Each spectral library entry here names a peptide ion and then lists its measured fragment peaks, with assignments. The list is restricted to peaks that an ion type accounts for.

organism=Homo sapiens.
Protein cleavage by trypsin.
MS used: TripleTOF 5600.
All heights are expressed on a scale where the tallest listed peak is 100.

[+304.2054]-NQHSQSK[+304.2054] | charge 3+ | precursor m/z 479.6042
110.07 100 Imm-H
305.21 12 tag ion
419.25 53 b1
451.32 22 y1
519.32 18 a2
538.35 35 y2
547.31 74 b2
648.39 6 y3-H2O
649.38 7 y3-NH3
656.39 7 a3
666.40 12 y3
684.38 12 b3
771.41 4 b4
1436.81 27 precursor
Probability correct: 99%

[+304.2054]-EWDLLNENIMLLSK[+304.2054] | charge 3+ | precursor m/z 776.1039
201.12 15 internal LS
434.25 36 b1
451.32 100 y1
538.35 64 y2
620.34 9 b2
651.43 45 y3
735.37 54 b3
764.51 33 y4
820.45 6 a4
848.46 39 b4
895.56 36 y5
961.52 39 b5
1075.58 6 b6
1204.63 15 b7
1318.66 21 b8
Probability correct: 99%